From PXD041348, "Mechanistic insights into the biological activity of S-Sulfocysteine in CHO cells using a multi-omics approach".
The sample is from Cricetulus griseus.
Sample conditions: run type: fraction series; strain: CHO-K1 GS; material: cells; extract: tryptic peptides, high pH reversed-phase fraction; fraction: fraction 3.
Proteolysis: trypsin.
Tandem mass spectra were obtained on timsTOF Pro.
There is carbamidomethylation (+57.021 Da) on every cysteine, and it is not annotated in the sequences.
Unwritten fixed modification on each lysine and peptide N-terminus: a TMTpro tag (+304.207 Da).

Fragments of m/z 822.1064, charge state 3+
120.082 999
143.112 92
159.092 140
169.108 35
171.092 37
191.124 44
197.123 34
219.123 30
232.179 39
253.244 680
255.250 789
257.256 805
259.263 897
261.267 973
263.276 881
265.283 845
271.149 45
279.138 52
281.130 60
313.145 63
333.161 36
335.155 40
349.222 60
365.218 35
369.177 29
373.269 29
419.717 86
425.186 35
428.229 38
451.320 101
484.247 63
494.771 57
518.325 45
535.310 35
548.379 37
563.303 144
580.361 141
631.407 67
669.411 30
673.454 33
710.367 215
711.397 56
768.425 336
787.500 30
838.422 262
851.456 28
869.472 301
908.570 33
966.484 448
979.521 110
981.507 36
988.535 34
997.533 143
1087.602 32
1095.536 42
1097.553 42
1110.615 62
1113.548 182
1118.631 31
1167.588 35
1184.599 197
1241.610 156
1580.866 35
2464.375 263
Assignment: EEFQQFAGILQTGMEK
Reliability: 99%
Modified residues: only the fixed ones
Chemical formula: C98[13C]14H176N22[15N]4O33S
Error: +0.4 ppm
Cleavages seen: 14 of 15
Residues whose order the peaks leave open: E1-E2
Fragment annotation: 120.082 -> F immonium, 451.320 -> y1, 535.310 -> a2, 563.303 -> b2, 580.361 -> y2, 710.367 -> b3, 711.397 -> y3, 768.425 -> y4, 838.422 -> b4, 851.456 -> y5-H2O, 869.472 -> y5, 966.484 -> b5, 979.521 -> y6-H2O, 997.533 -> y6, 1095.536 -> b6-H2O, 1110.615 -> y7, 1113.548 -> b6, 1184.599 -> b7, 1241.610 -> b8